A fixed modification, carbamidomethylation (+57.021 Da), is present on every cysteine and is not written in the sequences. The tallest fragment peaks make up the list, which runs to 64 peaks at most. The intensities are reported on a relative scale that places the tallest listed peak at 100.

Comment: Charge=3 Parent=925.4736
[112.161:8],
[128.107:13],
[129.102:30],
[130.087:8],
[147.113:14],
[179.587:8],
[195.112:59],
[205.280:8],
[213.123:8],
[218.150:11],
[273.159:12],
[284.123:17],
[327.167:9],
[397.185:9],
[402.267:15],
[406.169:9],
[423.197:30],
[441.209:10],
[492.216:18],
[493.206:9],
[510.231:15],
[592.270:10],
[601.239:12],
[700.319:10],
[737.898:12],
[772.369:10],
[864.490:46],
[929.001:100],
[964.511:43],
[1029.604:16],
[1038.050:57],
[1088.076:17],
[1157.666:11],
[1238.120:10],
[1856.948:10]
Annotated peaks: 147.113 -> y1 +K, 218.150 -> y2 +A, 402.267 -> y4 +AL, 1029.604 -> y10, 737.898 -> y14(2+), 929.001 -> y18(2+), 964.511 -> y19(2+) +A, 1038.050 -> y20(2+) +F, 213.123 -> b2 +[Acetyl]-LG, 327.167 -> b3 +N, 441.209 -> b4 +N, 601.239 -> b5 +C, 700.319 -> b6 +V, 129.102 -> y1-H2O, 130.087 -> y1-NH3, 195.112 -> b2-H2O, 423.197 -> b4-H2O, 128.107 -> a1, 284.123 -> int. PAD
Top hit: [Acetyl]-LGNNCVFAPADVTSEKDVQTALALAK 35%; alternatively none of these 65%

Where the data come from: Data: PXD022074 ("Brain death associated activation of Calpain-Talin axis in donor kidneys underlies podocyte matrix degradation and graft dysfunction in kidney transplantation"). The material is from Homo sapiens. Experimental condition: run type: fraction series; material: kidney cortex biopsy, pooled; fraction: gel slice 19. Proteolytic enzyme: trypsin. Which instrument? Q Exactive HF.